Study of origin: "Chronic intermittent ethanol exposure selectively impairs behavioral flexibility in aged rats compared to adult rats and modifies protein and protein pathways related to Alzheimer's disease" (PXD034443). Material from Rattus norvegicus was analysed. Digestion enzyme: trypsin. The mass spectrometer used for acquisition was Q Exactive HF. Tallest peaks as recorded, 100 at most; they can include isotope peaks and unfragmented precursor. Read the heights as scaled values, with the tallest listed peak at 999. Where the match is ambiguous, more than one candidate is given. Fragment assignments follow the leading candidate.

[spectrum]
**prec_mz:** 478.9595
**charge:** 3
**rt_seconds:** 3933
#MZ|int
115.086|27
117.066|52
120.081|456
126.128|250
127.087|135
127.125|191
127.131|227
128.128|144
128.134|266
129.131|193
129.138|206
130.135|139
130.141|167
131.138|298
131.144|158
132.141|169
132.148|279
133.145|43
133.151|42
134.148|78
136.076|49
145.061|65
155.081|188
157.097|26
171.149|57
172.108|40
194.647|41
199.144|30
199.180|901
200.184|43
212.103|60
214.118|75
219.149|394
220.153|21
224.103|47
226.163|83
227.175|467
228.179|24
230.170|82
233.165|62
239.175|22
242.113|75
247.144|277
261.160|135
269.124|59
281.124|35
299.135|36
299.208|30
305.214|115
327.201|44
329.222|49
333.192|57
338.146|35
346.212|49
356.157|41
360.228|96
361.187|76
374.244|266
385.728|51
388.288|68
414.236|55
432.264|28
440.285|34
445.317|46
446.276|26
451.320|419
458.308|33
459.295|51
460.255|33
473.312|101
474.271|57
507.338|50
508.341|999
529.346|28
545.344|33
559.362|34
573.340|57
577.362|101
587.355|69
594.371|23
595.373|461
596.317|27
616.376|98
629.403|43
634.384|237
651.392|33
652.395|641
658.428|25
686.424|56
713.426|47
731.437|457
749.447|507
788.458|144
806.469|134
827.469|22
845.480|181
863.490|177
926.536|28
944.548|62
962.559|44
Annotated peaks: 508.341 -> y(2) | 199.180 -> a(2) | 652.395 -> y(4) | 749.447 -> y(5) | 227.175 -> b(2) | 595.373 -> y(3) | 731.437 -> y(5)-18 | 120.081 -> Imm-F | 451.320 -> y(1) | 219.149 -> internal FV-28 | 131.138 -> reporter | 132.148 -> reporter | 247.144 -> internal FV | 128.134 -> reporter | 374.244 -> b(3) | 126.128 -> reporter | 634.384 -> y(4)-18 | 127.131 -> reporter | 129.138 -> reporter | 129.131 -> reporter | 127.125 -> reporter | 155.081 -> internal GP | 845.480 -> y(7)-18 | 863.490 -> y(7) | 132.141 -> reporter | 130.141 -> reporter | 131.144 -> reporter | 788.458 -> y(6)-18 | 128.128 -> reporter | 130.135 -> reporter | 261.160 -> internal IF | 127.087 -> internal GP-28 | 806.469 -> y(6) | 305.214 -> tag ion | 577.362 -> y(3)-18 | 473.312 -> b(4) | 360.228 -> internal IFV | 226.163 -> y(1)^2+ | 134.148 -> reporter | 214.118 -> internal VGG | 242.113 -> internal PGS | 145.061 -> internal GS | 233.165 -> internal IF-28 | 944.548 -> y(8)-18 | 212.103 -> internal GGP | 269.124 -> internal GGPG | 171.149 -> internal VV-28 | 686.424 -> b(7) | 117.066 -> internal GS-28 | 459.295 -> internal IFVV | 346.212 -> internal FVV | 224.103 -> internal PGS-18 | 445.317 -> a(4) | 962.559 -> y(8) | 133.145 -> reporter | 629.403 -> b(6) | 200.184 -> a(2) M+1 | 133.151 -> reporter | 299.135 -> internal GPGS | 199.144 -> internal VV | 157.097 -> internal VG | 658.428 -> a(7) | 228.179 -> b(2) M+1 | 220.153 -> internal FV-28 M+1
First choice: IIFVVGGPGSGK[TMTpro] [near certain, 99%]
Formula: C61[13C]7H112N14[15N]2O17 | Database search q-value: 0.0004